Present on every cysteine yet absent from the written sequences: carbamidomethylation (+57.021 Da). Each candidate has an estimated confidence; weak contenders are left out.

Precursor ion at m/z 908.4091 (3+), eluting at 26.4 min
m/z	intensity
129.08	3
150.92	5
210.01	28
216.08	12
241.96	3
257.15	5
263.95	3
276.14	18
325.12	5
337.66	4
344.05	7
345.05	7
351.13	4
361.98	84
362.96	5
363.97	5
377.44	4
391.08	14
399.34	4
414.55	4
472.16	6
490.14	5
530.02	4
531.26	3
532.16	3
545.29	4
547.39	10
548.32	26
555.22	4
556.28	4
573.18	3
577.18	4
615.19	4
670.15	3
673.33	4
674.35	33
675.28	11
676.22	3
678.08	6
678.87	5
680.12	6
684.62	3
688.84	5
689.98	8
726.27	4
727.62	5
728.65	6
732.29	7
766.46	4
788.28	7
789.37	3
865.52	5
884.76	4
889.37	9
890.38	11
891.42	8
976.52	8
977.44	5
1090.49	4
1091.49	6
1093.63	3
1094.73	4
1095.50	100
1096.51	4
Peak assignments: 276.14 y2; 391.08 y3; 490.14 y4; 577.18 y5; 674.35 y6; 788.28 y7; 889.37 y8; 976.52 y9; 1090.49 y10; 216.08 b2; 344.05 b3; 573.18 b5; 555.22 b5-H2O; 675.28 y6 iso1; 789.37 y7 iso1; 977.44 y9 iso1
Leading candidate: SQQQTNSSNSISQENNSTNPSVDTR
Confidence: high, 99%
PTMs: none
Calculated mass: 2722.2026 Da
Protein: Protein MSN1 (MSN1, P22148)
Residues: 162-186
Residues the ladder does not order: S1-Q2, Q4-T5, N6-N15, T24-R25

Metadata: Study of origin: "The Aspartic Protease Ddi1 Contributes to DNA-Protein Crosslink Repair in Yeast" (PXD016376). Taxon: Saccharomyces cerevisiae. The study asks whether the conserved aspartic protease Ddi1 helps repair DNA-protein crosslinks in budding yeast. Chromatin from yeast lacking WSS1 and DDI1, complemented with either wild-type DDI1 or the protease-dead ddi1-D220A and treated with hydroxyurea, was compared by SILAC proteomics. Sample details: material: chromatin fraction. Proteins were cut into peptides with trypsin. Run on Orbitrap Fusion, fragmented with HCD. MS2 resolution: low (0.5 m/z tolerance).